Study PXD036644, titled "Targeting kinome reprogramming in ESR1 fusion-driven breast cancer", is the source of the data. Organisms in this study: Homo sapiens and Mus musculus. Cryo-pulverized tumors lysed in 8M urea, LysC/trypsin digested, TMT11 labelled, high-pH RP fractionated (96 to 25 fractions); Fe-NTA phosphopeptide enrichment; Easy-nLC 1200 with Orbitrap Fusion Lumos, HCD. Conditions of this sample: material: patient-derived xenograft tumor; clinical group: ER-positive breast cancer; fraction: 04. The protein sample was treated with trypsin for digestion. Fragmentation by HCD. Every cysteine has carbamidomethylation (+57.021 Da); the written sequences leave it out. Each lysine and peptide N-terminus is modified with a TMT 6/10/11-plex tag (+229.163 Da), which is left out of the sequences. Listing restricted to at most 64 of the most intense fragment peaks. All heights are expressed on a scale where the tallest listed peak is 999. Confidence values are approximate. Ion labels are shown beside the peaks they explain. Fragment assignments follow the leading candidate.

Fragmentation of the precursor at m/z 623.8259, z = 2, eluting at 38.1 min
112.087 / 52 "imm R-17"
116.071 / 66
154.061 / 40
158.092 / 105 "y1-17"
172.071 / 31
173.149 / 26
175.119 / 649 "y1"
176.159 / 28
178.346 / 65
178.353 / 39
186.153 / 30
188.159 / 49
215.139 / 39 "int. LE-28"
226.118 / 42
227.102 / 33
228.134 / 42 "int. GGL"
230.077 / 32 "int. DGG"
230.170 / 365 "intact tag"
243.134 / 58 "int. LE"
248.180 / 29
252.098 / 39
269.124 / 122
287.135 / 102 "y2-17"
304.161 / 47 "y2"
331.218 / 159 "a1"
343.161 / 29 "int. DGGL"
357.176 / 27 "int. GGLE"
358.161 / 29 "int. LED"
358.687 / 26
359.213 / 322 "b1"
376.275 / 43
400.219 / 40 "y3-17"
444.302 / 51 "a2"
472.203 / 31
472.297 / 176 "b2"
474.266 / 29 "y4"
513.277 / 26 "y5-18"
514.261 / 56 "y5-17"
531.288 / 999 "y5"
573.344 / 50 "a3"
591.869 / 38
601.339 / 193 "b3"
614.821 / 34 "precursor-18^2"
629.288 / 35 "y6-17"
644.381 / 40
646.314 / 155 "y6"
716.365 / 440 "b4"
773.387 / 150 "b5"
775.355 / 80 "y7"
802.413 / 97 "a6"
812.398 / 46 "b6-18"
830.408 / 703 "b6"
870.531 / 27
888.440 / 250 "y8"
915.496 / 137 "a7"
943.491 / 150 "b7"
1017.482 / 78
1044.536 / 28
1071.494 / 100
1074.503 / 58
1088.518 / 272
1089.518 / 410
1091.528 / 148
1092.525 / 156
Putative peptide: ELEDGGLER [very strong, 99%]
Precursor error: -2.5 ppm
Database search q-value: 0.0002
Taxon: Mus musculus
Order not shown by the fragments: none